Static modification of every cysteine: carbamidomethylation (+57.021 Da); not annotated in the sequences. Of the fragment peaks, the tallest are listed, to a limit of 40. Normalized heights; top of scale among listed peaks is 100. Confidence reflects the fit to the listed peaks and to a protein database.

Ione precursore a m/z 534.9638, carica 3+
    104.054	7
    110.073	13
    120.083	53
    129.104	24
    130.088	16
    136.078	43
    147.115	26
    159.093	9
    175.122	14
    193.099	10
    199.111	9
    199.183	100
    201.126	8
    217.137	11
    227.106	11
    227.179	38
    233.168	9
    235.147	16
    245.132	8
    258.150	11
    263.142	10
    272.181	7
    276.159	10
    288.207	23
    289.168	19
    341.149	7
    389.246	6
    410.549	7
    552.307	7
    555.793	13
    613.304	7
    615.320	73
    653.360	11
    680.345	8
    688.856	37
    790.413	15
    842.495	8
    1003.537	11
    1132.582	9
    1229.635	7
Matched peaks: 147.12 [y1]; 276.16 [y2]; 389.25 [y3]; 552.31 [y4]; 653.36 [y5]; 1003.54 [y8]; 1132.58 [y9]; 1229.64 [y10]; 615.32 [y10++]; 410.55 [y10+++]; 688.86 [y11++]; 227.18 [b2]; 129.10 [y1-H2O]; 130.09 [y1-NH3]; 258.15 [y2-H2O]; 680.35 [y11-NH3++]; 199.18 [a2]; 199.11 [PE-CO internal]; 217.14 [FP-CO internal]; 227.11 [PE internal]; 245.13 [FP internal]; 341.15 [PEN internal]; 110.07 [H immonium]; 120.08 [F immonium]; 136.08 [Y immonium]
Hits: {"LIFPENVHTYLEK": "high, 99%"}
Chemical formula: C76H115N17O21
Calculated mass: 1601.8453 Da
Error: +15.1 ppm
Explained intensity: 76%
Cleavages seen: 9 of 12
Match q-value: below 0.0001
Neutral mass: 1601.870 Da

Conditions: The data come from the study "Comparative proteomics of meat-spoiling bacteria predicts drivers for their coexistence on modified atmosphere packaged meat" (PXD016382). Sample conditions: material: bacterial cells; medium: meat simulation medium; time: exponential growth phase. The proteins had been digested by trypsin. MS/MS on Q Exactive HF-X, fragmentation by HCD.